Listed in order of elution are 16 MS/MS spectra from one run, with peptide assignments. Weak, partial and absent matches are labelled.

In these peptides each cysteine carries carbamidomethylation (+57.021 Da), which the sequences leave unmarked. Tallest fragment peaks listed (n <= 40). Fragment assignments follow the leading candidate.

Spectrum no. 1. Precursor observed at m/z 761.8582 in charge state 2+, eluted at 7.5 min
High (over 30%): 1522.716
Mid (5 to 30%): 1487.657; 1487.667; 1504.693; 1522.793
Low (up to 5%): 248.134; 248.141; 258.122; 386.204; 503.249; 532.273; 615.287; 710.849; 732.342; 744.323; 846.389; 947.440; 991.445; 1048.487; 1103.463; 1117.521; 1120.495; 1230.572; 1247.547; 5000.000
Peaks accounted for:
y4: 532.273
b8: 991.445
b9 +E: 1120.495
y3-NH3: 386.204
y10-NH3: 1230.572
y10-H2O^2: 615.287
b2-H2O: 258.122
b9-NH3: 1103.463
a2: 248.141
precursor: 1522.716
Possible sequences:
- QFATEREEEQQK - 0.60

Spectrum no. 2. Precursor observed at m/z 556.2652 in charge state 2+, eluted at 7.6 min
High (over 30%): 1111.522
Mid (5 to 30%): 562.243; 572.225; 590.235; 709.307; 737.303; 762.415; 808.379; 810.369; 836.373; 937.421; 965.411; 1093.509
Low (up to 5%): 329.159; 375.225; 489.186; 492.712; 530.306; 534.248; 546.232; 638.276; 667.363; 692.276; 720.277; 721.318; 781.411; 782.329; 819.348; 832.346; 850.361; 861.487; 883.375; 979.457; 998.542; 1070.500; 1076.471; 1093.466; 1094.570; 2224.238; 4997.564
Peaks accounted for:
y3 +VEK: 375.225
b3 +RGD: 329.159
b4 +C: 489.186
b5 +T: 590.235
b6 +F: 737.303
b7 +V: 836.373
b8 +E: 965.411
y8-H2O: 937.421
b5-H2O: 572.225
b6-NH3: 720.277
b7-NH3: 819.348
a5: 562.243
a6: 709.307
a7: 808.379
precursor: 1111.522
Possible sequences:
- RGDCTFVEK - 0.95

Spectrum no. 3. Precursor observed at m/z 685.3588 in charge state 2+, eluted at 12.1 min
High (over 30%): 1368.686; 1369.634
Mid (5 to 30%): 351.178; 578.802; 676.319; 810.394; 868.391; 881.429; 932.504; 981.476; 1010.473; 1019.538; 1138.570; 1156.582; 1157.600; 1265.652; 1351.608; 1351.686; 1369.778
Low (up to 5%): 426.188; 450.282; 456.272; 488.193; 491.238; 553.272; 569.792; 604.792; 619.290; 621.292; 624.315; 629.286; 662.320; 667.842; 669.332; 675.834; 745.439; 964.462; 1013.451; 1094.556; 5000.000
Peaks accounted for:
y9: 1019.538
y10^2 +H: 578.802
b3 +NVH: 351.178
b8: 868.391
b9 +L: 981.476
b9^2: 491.238
b10 +L: 1094.556
y10-H2O^2: 569.792
b8-NH3^2: 426.188
Possible sequences:
- NVHTSSNQLLEK - 0.90

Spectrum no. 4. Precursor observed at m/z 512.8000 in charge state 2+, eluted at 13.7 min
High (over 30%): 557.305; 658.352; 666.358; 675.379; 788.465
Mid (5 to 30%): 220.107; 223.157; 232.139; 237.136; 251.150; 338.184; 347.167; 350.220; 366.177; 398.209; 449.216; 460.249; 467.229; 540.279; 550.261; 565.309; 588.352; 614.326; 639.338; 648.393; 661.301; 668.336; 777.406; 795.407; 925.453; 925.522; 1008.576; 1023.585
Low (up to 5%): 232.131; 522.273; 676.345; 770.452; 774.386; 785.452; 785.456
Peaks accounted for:
y6: 588.352
y7 +S: 675.379
y8 +I: 788.465
y9 +H: 925.522
b2 +VH: 237.136
b3 +I: 350.220
y7-NH3: 658.352
y8-H2O: 770.452
int HI-CO: 223.157
int HI: 251.150
int HIS: 338.184
Possible sequences:
- VHISGGTVVR - 0.85

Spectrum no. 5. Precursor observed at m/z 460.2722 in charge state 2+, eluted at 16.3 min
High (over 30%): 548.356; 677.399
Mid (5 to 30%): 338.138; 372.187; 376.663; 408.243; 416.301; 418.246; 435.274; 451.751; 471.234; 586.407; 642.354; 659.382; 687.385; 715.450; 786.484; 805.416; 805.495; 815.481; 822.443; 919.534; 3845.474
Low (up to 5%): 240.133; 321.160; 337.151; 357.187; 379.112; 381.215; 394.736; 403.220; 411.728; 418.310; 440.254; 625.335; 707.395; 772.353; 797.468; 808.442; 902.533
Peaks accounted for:
y3 +FLR: 435.274
y4 +I: 548.356
y5 +E: 677.399
y6 +K: 805.495
b3 +NKE: 372.187
y3-NH3: 418.246
y5-H2O: 659.382
y6-NH3^2: 394.736
precursor: 919.534
Possible sequences:
- NKEIFLR - 0.80

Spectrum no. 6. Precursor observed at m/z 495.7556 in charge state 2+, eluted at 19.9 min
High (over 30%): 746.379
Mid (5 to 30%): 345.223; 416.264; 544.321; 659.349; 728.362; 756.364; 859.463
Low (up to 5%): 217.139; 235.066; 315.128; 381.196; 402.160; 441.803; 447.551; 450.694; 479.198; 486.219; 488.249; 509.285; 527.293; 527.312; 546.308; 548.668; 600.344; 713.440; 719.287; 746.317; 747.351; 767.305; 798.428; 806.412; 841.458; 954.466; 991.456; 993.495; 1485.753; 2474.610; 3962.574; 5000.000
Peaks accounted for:
y3 +VAR: 345.223
y4 +A: 416.264
y5 +Q: 544.321
y6 +D: 659.349
y7 +S: 746.379
y8 +L: 859.463
y5-NH3: 527.293
y8-H2O: 841.458
a2: 217.139
int DQA: 315.128
int SDQA: 402.160
Possible sequences:
- MLSDQAVAR - 0.99

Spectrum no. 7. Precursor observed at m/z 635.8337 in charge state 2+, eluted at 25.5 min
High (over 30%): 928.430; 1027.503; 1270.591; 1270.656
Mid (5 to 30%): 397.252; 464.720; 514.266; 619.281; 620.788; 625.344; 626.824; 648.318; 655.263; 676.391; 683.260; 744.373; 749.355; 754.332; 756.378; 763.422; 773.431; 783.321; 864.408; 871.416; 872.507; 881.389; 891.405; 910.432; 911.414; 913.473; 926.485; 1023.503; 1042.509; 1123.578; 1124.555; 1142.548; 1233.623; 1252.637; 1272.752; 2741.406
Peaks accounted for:
y6: 676.391
y7 +S: 763.422
y8 +Y: 926.485
b9: 1023.503
b10 +T: 1124.555
precursor-H2O^2: 626.824
precursor: 1270.656
Possible sequences:
- KTDYSVESLTK - 0.90

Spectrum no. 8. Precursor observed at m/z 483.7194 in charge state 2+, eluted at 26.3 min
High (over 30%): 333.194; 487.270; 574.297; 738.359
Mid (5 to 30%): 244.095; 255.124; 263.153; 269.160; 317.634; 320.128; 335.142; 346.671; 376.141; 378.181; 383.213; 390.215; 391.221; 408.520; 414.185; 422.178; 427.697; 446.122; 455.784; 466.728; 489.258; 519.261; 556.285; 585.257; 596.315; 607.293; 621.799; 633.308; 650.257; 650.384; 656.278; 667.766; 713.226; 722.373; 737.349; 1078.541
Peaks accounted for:
y2 +WK: 333.194
y3 +G: 390.215
y4 +P: 487.270
y5 +S: 574.297
y6 +Y: 737.349
y5-H2O: 556.285
Possible sequences:
- DNYSPGWK - 0.85

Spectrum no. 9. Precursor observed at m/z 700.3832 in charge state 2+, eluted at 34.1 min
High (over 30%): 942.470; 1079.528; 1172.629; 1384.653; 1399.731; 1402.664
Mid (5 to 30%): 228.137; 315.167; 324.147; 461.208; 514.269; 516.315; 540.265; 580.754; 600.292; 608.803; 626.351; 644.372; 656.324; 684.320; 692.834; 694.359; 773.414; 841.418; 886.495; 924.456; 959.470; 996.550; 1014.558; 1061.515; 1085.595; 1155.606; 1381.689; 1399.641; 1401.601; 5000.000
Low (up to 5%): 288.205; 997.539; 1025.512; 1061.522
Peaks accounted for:
y4: 516.315
y5 +Q: 644.372
y6 +E: 773.414
y7 +I: 886.495
y8 +Q: 1014.558
y9 +A: 1085.595
y10 +S: 1172.629
b2 +NI: 228.137
b3 +S: 315.167
y8-H2O: 996.550
y8-NH3: 997.539
y10-NH3: 1155.606
Possible sequences:
- NISAQIEQQQLK - 0.99

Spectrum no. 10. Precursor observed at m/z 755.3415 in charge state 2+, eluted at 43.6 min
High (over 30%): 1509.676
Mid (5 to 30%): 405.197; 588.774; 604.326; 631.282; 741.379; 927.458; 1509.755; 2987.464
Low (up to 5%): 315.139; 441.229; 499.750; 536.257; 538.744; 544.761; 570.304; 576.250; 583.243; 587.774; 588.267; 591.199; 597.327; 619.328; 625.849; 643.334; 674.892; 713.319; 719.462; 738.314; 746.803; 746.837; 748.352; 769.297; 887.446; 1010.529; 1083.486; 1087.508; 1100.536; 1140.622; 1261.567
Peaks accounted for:
y5: 604.326
y6 +H: 741.379
y7 +W: 927.458
y8 +C: 1087.508
y9^2 +S: 587.774
y10 +S: 1261.567
y10^2: 631.282
b6: 769.297
precursor-NH3^2: 746.837
precursor: 1509.676
Possible sequences:
- TFSSCWHCIVGR - 0.98

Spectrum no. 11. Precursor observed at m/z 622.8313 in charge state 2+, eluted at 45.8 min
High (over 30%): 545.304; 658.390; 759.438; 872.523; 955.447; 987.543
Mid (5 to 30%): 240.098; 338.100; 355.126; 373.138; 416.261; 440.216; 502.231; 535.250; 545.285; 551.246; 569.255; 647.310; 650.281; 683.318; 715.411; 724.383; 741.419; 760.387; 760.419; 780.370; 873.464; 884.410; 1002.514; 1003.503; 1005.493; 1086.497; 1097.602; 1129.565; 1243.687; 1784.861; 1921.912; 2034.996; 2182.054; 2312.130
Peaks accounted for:
y3 +QLR: 416.261
y4 +E: 545.304
y5 +L: 658.390
y6 +T: 759.438
y7 +L: 872.523
y8 +D: 987.543
b3 +EQD: 373.138
y6-H2O: 741.419
y9-H2O: 1097.602
b2-H2O: 240.098
b3-H2O: 355.126
b5-H2O: 569.255
b6-NH3: 683.318
Possible sequences:
- EQDLTLEQLR - 0.99

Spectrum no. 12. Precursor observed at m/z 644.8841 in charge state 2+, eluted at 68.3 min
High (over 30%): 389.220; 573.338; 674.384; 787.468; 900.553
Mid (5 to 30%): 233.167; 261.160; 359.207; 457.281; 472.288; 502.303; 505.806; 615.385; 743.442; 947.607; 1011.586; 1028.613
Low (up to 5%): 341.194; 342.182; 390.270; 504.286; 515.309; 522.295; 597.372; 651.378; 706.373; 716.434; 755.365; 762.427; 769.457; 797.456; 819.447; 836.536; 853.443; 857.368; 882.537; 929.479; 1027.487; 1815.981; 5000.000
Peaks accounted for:
y3 +PSR: 359.207
y4 +I: 472.288
y5 +T: 573.338
y6 +T: 674.384
y7 +I: 787.468
y8 +L: 900.553
y9 +Q: 1028.613
b2 +FI: 261.160
b3 +Q: 389.220
b4 +L: 502.303
b5 +I: 615.385
b6 +T: 716.434
y3-H2O: 341.194
y3-NH3: 342.182
y7-H2O: 769.457
y8-H2O: 882.537
y9-NH3: 1011.586
y9-H2O^2: 505.806
b5-H2O: 597.372
a2: 233.167
Possible sequences:
- FIQLITTIPSR - 0.55
- FLQIITTIPSR - 0.30
- FIQIITTIPSR - 0.15
These differ only by I and L, which have the same mass.

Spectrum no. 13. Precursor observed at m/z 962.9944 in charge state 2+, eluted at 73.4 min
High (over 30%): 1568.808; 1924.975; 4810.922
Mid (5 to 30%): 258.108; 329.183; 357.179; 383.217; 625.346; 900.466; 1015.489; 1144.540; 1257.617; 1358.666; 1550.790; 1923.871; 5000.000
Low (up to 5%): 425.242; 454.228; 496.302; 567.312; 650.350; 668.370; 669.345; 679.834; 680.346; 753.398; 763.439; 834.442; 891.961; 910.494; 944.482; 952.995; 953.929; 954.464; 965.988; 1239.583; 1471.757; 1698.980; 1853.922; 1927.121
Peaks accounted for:
y10: 1358.666
y10^2: 679.834
y11 +I: 1471.757
y12 +P: 1568.808
b3 +LEN: 357.179
b4 +P: 454.228
b5 +I: 567.312
b6 +W: 753.398
y12-H2O: 1550.790
b7-H2O: 834.442
a3: 329.183
precursor-NH3^2: 954.464
precursor: 1924.975
Possible sequences:
- LENPIWVLGDYFM[Oxidation]RR - 0.75

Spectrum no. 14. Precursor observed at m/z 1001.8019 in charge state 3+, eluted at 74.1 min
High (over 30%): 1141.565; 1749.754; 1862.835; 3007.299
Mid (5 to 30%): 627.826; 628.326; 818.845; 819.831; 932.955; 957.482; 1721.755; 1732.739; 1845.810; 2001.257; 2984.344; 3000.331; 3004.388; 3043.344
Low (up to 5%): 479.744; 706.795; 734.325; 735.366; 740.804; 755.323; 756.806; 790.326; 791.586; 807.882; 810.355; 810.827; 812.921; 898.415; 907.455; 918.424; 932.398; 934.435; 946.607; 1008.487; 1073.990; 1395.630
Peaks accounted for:
y7: 957.482
y9 +PS: 1141.565
y10^2 +I: 627.826
b8: 932.398
b14^2: 790.326
b15^2 +G: 818.845
b16 +L: 1749.754
b17 +I: 1862.835
b16-NH3: 1732.739
b17-NH3: 1845.810
a16: 1721.755
y10^2+i: 628.326
Possible sequences:
- MINSYHGEYDNSPAGLIPSPELQEWR - 0.55

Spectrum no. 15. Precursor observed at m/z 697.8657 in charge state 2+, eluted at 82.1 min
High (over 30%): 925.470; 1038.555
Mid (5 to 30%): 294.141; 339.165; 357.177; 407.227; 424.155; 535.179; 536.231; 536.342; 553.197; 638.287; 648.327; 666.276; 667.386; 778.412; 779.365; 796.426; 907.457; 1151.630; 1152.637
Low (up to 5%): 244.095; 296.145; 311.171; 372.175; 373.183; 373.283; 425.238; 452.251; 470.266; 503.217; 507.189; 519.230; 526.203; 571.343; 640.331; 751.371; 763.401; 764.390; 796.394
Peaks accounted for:
y3 +LLK: 373.283
y4 +Y: 536.342
y5 +M: 667.386
y6 +E: 796.426
y7 +E: 925.470
y8 +I: 1038.555
y9 +L: 1151.630
b2 +EN: 244.095
b3 +L: 357.177
b4 +I: 470.266
y6-H2O: 778.412
y7-H2O: 907.457
b3-H2O: 339.165
b4-H2O: 452.251
int IEE: 372.175
int EMY: 424.155
int IEEM: 503.217
int EEMY: 553.197
y9+i: 1152.637
Possible sequences:
- ENLIEEMYLLK - 0.99

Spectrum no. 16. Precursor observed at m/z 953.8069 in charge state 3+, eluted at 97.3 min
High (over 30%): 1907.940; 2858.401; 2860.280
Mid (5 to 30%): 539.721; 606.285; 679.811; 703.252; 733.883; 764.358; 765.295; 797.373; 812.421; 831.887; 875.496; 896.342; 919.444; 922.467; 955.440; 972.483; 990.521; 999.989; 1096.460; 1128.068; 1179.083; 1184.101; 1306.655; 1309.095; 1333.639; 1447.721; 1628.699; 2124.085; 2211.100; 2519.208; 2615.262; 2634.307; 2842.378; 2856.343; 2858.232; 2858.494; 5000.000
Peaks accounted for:
y20^2: 1184.101
b5: 606.285
Possible sequences:
- TFDELMNTEFHYTVTPIGFNIELK - 0.45

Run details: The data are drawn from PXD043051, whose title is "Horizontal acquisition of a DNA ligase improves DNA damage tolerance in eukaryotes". The sample material stems from Adineta vaga. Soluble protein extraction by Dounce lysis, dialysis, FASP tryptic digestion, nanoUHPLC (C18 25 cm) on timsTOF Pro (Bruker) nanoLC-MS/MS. Conditions of this sample: material: whole animal soluble protein extract. Proteins were proteolysed with trypsin. Spectrometer: timsTOF Pro.